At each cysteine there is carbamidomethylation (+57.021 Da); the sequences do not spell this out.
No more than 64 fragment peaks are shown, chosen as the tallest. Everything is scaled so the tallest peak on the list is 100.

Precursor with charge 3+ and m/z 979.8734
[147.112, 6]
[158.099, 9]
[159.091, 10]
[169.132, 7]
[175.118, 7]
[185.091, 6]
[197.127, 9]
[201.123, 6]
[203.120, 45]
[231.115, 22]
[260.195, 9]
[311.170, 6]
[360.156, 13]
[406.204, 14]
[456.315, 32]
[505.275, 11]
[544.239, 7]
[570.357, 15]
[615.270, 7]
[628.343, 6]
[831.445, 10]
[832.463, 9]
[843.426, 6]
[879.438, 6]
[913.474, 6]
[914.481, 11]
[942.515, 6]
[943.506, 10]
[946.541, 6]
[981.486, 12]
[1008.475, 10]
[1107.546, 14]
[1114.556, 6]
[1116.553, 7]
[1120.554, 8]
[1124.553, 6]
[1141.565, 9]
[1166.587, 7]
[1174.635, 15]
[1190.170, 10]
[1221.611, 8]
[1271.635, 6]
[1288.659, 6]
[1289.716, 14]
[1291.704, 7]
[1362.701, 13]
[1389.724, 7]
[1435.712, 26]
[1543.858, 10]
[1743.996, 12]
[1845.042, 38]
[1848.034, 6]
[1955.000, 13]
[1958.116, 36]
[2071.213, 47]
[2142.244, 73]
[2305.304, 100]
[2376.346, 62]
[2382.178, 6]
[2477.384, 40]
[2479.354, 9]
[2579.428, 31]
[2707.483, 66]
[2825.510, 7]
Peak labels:
* 147.112 = y1
* 260.195 = y2
* 456.315 = y4
* 570.357 = y5
* 946.541 = y8
* 1174.635 = y10
* 1543.858 = y13
* 1743.996 = y15
* 1845.042 = y16
* 1958.116 = y17
* 2071.213 = y18
* 2142.244 = y19
* 2305.304 = y20
* 2376.346 = y21
* 2477.384 = y22
* 1289.716 = y23(2+)
* 2707.483 = y24
* 231.115 = b2
* 360.156 = b3
* 544.239 = b5-H2O
* 615.270 = b6-H2O
* 203.120 = a2
* 169.132 = internal PV-CO
* 197.127 = internal PV
* 201.123 = internal SL
* 311.170 = internal VNP
Possible peptides: {"MVETTAYALLTSLNLK(me)DINYVNPVIK": "85%"}
Molecular formula: C134H221N31O40S; Bond coverage: 17 of 25; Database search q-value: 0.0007; Organism: Homo sapiens; Stretches of unproven order: M1-V2, S12-L13, N14-K16, D17-I18, N19-V21, P23-V24

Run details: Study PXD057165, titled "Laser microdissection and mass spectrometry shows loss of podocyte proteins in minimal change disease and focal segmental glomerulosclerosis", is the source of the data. The material is from Homo sapiens. Observational proteomic study comparing podocyte proteins in laser-microdissected glomeruli from kidney biopsies of adults with minimal change disease and primary focal segmental glomerulosclerosis against membranous nephropathy (proteinuric control) and time-zero kidney transplant biopsies (nonproteinuric control). Each case was processed and analysed separately by label-free LC-MS/MS. Sample details: material: kidney glomeruli (laser-microdissected, FFPE biopsy); clinical group: membranous nephropathy. The protease here was trypsin. Which instrument? Q Exactive.